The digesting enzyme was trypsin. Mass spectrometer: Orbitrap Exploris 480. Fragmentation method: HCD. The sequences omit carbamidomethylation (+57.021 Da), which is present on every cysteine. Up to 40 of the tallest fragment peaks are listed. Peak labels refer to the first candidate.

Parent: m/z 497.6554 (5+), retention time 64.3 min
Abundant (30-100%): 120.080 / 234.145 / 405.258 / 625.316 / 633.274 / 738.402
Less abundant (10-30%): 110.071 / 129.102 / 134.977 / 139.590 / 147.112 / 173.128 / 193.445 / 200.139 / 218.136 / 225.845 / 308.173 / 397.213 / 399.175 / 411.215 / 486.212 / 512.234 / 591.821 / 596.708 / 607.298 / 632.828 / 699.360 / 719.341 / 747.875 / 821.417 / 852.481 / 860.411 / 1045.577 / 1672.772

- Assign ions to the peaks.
  * 147.112 = y1
* 234.145 = y2
* 397.213 = y3
* 512.234 = y4
* 625.316 = y5
* 738.402 = y6
* 1045.577 = y9
* 591.821 = y10^2
* 699.360 = y12^2
* 399.175 = b3
* 633.274 = b5
* 860.411 = b7
* 129.102 = y1-H2O
* 607.298 = y5-H2O
* 747.875 = y13-NH3^2
* 308.173 = int GHI
* 110.071 = immonium H
* 120.080 = immonium F

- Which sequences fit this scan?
  FNHFSLNLNTNHGHILLDYSK, probability 99%

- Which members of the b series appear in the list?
  b3, b5 and b7.

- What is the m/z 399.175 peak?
  The peak at m/z 399.175 is the ion b3, which here means the first 3 residues (FNH), charge 1+.

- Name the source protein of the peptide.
  Glucose-6-phosphate isomerase (Gpi, Q6P6V0), residues 37 to 57.

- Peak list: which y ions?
  y1, y2, y3, y4, y5, y6, y9, y10 and y12.